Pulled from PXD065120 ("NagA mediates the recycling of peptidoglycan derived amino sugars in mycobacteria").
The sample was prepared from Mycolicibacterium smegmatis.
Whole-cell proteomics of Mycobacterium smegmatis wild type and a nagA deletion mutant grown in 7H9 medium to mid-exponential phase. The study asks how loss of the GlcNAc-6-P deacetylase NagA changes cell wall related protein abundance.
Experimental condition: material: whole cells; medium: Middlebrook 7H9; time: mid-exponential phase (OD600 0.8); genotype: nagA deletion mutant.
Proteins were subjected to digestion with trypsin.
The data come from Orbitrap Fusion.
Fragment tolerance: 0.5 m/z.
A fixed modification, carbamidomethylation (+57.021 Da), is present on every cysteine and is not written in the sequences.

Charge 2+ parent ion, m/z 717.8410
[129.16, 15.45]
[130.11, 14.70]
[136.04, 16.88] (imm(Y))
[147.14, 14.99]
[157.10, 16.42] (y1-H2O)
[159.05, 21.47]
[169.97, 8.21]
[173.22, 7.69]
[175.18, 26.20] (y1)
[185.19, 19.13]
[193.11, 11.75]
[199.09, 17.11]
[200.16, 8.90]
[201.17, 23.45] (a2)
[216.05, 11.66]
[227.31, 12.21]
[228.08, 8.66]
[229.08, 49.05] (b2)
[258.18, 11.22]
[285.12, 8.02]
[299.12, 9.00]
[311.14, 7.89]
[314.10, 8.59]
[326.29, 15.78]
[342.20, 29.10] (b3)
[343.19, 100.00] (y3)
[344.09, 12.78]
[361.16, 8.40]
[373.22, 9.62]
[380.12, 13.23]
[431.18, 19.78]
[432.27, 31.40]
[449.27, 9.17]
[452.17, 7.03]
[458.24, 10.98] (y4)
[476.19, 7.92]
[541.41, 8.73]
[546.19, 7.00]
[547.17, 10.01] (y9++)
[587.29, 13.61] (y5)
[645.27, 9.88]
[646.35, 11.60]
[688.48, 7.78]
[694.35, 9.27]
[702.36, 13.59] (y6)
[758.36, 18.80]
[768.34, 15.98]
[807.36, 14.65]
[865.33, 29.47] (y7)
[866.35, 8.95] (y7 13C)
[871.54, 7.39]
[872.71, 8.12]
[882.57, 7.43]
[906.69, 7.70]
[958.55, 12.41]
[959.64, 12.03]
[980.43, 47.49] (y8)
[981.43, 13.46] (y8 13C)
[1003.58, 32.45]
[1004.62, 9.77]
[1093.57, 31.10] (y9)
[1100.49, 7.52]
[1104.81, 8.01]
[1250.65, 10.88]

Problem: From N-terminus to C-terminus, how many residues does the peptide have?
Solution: Number of residues: 12.

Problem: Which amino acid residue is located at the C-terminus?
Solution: Arginine [R].

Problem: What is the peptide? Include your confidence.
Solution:
1. IDIIDYDEDPAR | confident

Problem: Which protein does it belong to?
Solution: Transcription termination/antitermination protein NusA (nusA, I7G703), residues 255 to 266.

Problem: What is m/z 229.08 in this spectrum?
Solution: For m/z 229.08, the assignment is b2: the first 2 residues (ID), charge 1+.